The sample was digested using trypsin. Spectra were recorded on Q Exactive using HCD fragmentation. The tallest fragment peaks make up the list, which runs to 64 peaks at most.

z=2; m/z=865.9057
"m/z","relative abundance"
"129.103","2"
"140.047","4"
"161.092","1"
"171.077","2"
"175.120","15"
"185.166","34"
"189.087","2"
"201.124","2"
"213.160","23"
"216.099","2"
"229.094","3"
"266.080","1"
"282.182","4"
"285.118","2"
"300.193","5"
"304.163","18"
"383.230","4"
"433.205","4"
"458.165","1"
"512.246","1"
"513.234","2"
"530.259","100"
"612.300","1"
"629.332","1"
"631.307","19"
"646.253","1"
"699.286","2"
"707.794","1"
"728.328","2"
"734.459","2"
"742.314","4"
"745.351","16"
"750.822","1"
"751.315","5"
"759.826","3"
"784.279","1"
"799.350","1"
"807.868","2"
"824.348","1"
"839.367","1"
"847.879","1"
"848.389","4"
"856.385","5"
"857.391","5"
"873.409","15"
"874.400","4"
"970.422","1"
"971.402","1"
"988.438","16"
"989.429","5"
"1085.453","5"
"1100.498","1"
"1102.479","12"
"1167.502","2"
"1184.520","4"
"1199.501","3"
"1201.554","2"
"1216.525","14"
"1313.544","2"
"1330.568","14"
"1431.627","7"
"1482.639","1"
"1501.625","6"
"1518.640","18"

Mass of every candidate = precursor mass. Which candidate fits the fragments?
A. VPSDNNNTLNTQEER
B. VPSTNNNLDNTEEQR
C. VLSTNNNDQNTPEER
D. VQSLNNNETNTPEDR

Select C (VLSTNNNDQNTPEER).

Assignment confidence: firm, 99%
Peaks accounted for: 175.120 (y1), 304.163 (y2), 433.205 (y3), 530.259 (y4), 631.307 (y5), 745.351 (y6), 873.409 (y7), 988.438 (y8), 1102.479 (y9), 1216.525 (y10), 1330.568 (y11), 1431.627 (y12), 1518.640 (y13), 759.826 (y13 2+), 213.160 (b2), 300.193 (b3), 629.332 (b6), 1100.498 (b10), 1201.554 (b11), 512.246 (y4-H2O), 513.234 (y4-NH3), 728.328 (y6-NH3), 856.385 (y7-NH3), 970.422 (y8-H2O), 971.402 (y8-NH3), 1085.453 (y9-NH3), 1199.501 (y10-NH3), 1313.544 (y11-NH3), 707.794 (y12-NH3 2+), 1501.625 (y13-NH3), 750.822 (y13-H2O 2+), 751.315 (y13-NH3 2+), 282.182 (b3-H2O), 383.230 (b4-H2O), 612.300 (b6-NH3), 1184.520 (b11-NH3), 185.166 (a2), 857.391 (precursor-NH3 2+), 161.092 (int(ST-CO)), 171.077 (int(ST-H2O)), 189.087 (int(ST)), 201.124 (int(LS)), 216.099 (int(TN)), 229.094 (int(NN)), 458.165 (int(NNND))